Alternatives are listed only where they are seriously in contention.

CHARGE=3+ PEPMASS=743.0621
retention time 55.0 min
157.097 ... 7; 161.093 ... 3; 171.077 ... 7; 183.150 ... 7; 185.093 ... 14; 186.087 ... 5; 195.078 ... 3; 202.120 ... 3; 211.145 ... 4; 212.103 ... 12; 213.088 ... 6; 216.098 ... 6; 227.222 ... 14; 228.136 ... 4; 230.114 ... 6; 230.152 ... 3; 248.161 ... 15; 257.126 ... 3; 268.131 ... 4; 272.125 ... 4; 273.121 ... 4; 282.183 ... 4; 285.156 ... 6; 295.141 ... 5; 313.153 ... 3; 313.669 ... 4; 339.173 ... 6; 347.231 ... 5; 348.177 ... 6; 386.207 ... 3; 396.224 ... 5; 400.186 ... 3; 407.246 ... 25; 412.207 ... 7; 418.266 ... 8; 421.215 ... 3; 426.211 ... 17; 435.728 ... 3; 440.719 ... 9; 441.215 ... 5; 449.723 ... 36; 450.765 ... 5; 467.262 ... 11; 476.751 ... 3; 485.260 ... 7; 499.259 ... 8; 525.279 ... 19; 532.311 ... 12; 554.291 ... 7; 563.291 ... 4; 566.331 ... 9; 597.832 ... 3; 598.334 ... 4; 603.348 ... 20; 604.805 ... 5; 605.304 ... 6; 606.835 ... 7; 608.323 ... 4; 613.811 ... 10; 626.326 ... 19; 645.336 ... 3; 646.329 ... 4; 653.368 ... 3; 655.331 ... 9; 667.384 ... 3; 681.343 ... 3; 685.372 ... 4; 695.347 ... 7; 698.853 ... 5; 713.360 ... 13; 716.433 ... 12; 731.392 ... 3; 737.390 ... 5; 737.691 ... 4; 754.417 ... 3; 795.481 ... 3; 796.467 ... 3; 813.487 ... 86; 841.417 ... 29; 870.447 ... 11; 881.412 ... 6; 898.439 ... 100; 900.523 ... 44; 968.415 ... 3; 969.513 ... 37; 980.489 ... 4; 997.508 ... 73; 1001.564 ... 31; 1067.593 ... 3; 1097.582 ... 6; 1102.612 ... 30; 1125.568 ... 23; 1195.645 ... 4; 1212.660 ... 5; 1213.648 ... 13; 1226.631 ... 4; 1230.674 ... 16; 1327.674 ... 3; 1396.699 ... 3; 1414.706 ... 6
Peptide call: RGPDVTSQGVQTTSPLANAVTK
Estimated probability: 0.99
Chemical formula: C93H159N29O34; Mass error: +1.8 ppm; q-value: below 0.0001; Taxon: Danio rerio; Observed mass: 2226.164 Da
Matched peaks: 157.097 int. GV, 183.150 int. PL-28, 185.093 int. SP, 186.087 int. QG, 202.120 int. QT-28, 211.145 int. PL, 212.103 int. QT-18, 213.088 int. PD, 216.098 int. SQ, 228.136 int. VQ, 230.114 int. QT, 230.152 y2-18, 248.161 y2, 257.126 int. ANA, 273.121 int. SQG, 282.183 int. PLA, 285.156 int. QGV, 313.669 b6^2, 347.231 y3, 348.177 b7-18^2, 386.207 int. GVQT, 396.224 int. PLAN, 407.246 y8^2, 412.207 b8-18^2, 418.266 y4, 421.215 b8^2, 426.211 b4, 440.719 b9-18^2, 441.215 b9-17^2, 449.723 b9^2, 450.765 y9^2, 467.262 int. PLANA, 499.259 b10^2, 525.279 b5, 532.311 y5, 563.291 b11^2, 566.331 int. PLANAV, 598.334 a6, 603.348 y6, 604.805 b12-18^2, 605.304 b12-17^2, 606.835 y12-18^2, 608.323 b6-18, 613.811 b12^2, 626.326 b6, 655.331 b13-18^2, 685.372 y14-17^2, 695.347 b7-18, 698.853 b14-18^2, 713.360 b7, 716.433 y7, 737.390 prec-17^3, 795.481 y8-18, 796.467 y8-17, 813.487 y8, 841.417 b8, 870.447 a9, 881.412 b9-17, 898.439 b9, 900.523 y9, 969.513 a10, 980.489 b10-17, 997.508 b10, 1001.564 y10, 1102.612 y11, 1125.568 b11, 1212.660 y12-18, 1213.648 y12-17, 1230.674 y12, 1327.674 b13, 1396.699 b14-18, 1414.706 b14

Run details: Sample from Danio rerio. Enzyme: trypsin. Fragmentation technique: HCD.